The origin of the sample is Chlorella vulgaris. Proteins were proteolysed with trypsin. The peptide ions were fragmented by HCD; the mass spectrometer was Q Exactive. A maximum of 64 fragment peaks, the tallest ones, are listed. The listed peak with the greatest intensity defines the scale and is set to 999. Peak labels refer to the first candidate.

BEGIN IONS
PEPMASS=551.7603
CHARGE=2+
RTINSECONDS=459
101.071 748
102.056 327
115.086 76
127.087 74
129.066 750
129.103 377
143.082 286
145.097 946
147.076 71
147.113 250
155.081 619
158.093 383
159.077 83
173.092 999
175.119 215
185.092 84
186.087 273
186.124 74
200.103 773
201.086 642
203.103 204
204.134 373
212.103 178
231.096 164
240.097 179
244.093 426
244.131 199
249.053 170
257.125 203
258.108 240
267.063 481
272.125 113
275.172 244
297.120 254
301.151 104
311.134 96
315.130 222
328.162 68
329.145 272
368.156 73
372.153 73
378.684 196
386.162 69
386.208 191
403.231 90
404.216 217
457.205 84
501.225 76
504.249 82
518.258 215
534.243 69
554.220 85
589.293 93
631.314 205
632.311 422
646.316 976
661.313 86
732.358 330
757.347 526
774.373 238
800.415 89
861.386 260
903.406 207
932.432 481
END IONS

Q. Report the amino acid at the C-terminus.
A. K = lysine.

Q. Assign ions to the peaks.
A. a2+ 101.071, immonium E 102.056, b2+ 129.066, y1-H2O+ 129.103, y1+ 147.113, y2-H2O+ 186.124, b3+ 200.103, y2+ 204.134, int(GAD) 244.093, int(QGA) 257.125, int(AAE) 272.125, y3+ 275.172, int(EQG-H2O) 297.120, a4+ 301.151, b4-H2O+ 311.134, int(EQG) 315.130, b4+ 329.145, int(QGAD) 372.153, y8-H2O++ 378.684, y4-NH3+ 386.208, y4+ 403.231, b5+ 457.205, y5+ 518.258, y6+ 589.293, y7+ 646.316, y8-NH3+ 757.347, y8+ 774.373

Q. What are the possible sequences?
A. GAAEQGADQAGK (99%)

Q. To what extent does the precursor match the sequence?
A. The calculated value is m/z 551.7598, and the resulting error is +0.9 ppm.

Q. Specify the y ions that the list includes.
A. y1, y2, y3, y4, y5, y6, y7 and y8.

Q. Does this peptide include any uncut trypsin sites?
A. Zero missed sites.